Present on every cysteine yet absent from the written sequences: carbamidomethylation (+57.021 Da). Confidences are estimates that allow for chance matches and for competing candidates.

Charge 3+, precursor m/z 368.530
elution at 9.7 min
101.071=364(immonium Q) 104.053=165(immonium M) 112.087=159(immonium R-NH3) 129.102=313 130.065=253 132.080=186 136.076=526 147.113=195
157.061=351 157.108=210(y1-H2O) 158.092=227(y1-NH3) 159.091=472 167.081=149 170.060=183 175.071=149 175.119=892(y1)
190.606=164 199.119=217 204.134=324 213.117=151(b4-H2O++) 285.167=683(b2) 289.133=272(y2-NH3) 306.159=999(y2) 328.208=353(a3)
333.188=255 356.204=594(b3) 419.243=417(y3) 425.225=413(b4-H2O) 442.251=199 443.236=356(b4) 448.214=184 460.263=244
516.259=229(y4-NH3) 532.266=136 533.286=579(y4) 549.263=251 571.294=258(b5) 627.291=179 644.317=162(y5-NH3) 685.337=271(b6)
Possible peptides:
- RQASQNIMR (high)
Mods: none
Calculated mass: 1102.5666 Da
Matched intensity: 61%
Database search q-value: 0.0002
Stretches of unproven order: R1-Q2

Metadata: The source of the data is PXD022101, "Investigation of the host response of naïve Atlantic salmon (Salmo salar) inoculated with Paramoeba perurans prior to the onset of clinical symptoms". Sample source (organism): Salmo salar. The sample: material: blood serum. Digestion was done with trypsin. Measured on Q Exactive (HCD).